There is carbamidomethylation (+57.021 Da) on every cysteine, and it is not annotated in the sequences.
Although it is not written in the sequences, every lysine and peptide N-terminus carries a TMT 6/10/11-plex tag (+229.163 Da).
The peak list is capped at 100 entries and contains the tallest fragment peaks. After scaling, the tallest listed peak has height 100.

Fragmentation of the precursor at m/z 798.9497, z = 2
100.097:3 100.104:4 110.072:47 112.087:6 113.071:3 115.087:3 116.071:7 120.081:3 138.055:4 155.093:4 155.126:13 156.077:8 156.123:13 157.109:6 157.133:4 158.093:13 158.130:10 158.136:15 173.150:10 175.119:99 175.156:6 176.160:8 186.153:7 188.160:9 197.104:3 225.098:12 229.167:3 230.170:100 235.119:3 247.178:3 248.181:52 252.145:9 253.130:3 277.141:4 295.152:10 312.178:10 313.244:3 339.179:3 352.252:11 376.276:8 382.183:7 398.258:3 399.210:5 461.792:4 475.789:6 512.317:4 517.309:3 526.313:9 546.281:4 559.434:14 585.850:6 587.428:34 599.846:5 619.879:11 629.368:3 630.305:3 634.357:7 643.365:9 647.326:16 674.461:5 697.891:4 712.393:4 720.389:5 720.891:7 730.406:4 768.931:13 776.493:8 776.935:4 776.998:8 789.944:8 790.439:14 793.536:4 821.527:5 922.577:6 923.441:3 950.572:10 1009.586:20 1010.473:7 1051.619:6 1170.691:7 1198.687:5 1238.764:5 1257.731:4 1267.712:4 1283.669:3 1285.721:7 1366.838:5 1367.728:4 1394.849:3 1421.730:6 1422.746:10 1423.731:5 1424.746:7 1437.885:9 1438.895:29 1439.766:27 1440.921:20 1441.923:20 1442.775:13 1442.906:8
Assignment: KSFETFSHR (prob. 99%)
Modified residues: only the fixed ones
Molecular formula: C67[13C]8H115N17[15N]2O19
Monoisotopic mass: 1595.8826 Da
Error: +1.4 ppm
Explained intensity: 49%
Cleavages seen: 8 of 8
Protein match: Aldehyde dehydrogenase, dimeric NADP-preferring (ALDH3A1, P30838)
Location: 417-425
Observed mass: 1595.885 Da
Identified fragments: Imm-H at 110.072, Imm-R-NH3 at 112.087, Imm-F at 120.081, y1-H2O at 157.109, y1-NH3 at 158.093, y1 at 175.119, whole tag at 230.170, y2-NH3 at 295.152, y2 at 312.178, y3-NH3 at 382.183, y3 at 399.210, b4++ at 475.789, b5-H2O++ at 517.309, b5++ at 526.313, y4 at 546.281, a1 at 559.434, b1 at 587.428, b6++ at 599.846, y5-NH3 at 630.305, b7-H2O++ at 634.357, b7++ at 643.365, y5 at 647.326, b2 at 674.461, p-H2O++ at 789.944, p-NH3++ at 790.439, a3 at 793.536, b3 at 821.527, a4 at 922.577, y7 at 923.441, b4 at 950.572, y8 at 1010.473, b5 at 1051.619, a6 at 1170.691, b6 at 1198.687, a7 at 1257.731, b7-H2O at 1267.712, b7 at 1285.721

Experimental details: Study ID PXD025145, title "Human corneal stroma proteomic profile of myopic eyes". Biological source: Homo sapiens. Digestion: trypsin. Instrument: Q Exactive; fragmentation: HCD.